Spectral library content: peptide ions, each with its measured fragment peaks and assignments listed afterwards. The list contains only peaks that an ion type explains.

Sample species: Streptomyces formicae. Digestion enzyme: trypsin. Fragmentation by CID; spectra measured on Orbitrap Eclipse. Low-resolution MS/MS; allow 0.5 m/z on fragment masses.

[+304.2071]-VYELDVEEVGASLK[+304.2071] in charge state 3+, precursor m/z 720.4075
451.31	999	y1
452.24	126	y1 isotope
564.42	256	y2
565.49	34	y2 isotope
576.87	93	b7^2+
633.43	31	y3-18
641.30	206	b8^2+
651.44	161	y3
681.79	32	b9-18^2+
690.89	390	b9^2+
732.42	29	y11^2+
754.88	492	b11^2+
761.51	60	y5-18
779.49	154	y5
780.33	41	y5 isotope
789.43	313	b12-18^2+
798.41	263	b12^2+
845.98	861	b13-18^2+
854.91	35	b13^2+
924.54	48	b5
1023.57	104	b6
1024.52	35	b6 isotope
1281.69	33	b8
Estimated confidence: 99%

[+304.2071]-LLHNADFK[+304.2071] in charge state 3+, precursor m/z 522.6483
334.74	300	b3^2+
391.79	889	b4^2+
418.33	94	b1
427.28	774	b5^2+
449.77	56	y5^2+
451.32	477	y1
484.79	999	b6^2+
516.99	922	prec-18^3+
531.39	233	b2
558.29	199	b7^2+
598.39	661	y2
599.33	114	y2 isotope
668.51	264	b3
713.48	601	y3
714.41	137	y3 isotope
784.46	295	y4
785.45	68	y4 isotope
898.53	123	y5
Estimated confidence: 99%

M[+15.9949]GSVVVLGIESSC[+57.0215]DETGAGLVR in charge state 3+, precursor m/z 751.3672
274.12	300	y2
373.16	253	b4-18
427.26	263	y4-17
444.31	999	y4
445.28	263	y4 isotope
490.30	275	b5
515.24	312	y5
572.42	674	y6
589.41	538	b6
626.74	370	y12^2+
673.26	272	y7
690.79	715	y13^2+
702.50	977	b7
725.71	376	b14^2+
767.33	254	y15-18^2+ or y15-17^2+
776.35	709	y15^2+
832.90	288	y16^2+
872.53	350	b9
882.36	416	y17^2+
931.87	416	y18^2+
981.43	262	y19^2+ or b20-18^2+
1024.88	458	y20^2+
Estimated confidence: 99%

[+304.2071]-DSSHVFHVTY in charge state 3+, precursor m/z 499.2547
182.02	57	y1
283.16	178	y2
415.70	87	b5^2+
420.22	99	b1
432.90	283	b9-18^3+
439.00	999	b9^3+
493.25	202	prec-18^3+
538.78	75	y9^2+
557.81	277	b7^2+
607.33	511	b8^2+
657.85	100	b9^2+
765.46	40	y6
Estimated confidence: 99%